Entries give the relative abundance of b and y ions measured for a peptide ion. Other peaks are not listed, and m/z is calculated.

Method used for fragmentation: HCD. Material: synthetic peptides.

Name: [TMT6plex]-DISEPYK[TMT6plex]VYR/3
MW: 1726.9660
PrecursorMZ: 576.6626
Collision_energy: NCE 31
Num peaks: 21
175.119 22 y1
338.182 2 y2
345.197 15 b1
397.758 2 y4++
437.251 3 y3
458.281 6 b2
527.816 100 y6++
545.313 9 b3
592.337 2 y7++
635.853 10 y8++
646.369 47 b7++
674.356 66 b4
692.395 35 y9++
695.903 36 b8++
777.434 36 b9++
794.509 2 y4
934.472 2 b6
957.572 2 y5
1054.625 7 y6
1183.667 2 y7
1270.699 2 y8

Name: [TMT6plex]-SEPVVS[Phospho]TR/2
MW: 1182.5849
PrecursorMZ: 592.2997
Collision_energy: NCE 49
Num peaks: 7
175.119 71 y1
276.167 18 y2
317.202 43 b1
446.245 100 b2
543.298 51 b3
642.366 30 b4
741.434 3 b5

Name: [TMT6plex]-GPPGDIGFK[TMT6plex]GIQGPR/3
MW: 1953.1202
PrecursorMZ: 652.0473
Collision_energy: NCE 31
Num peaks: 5
287.192 9 b1
651.398 100 y10++
653.346 36 b5
813.474 9 b12++
834.475 18 y14++

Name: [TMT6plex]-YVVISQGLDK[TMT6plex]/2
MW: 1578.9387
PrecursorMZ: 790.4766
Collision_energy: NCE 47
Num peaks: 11
376.276 41 y1
393.234 100 b1
491.303 13 y2
492.302 63 b2
591.370 29 b3
604.387 2 y3
661.408 6 y4
704.454 5 b4
791.486 2 b5
876.499 4 y6
989.583 1 y7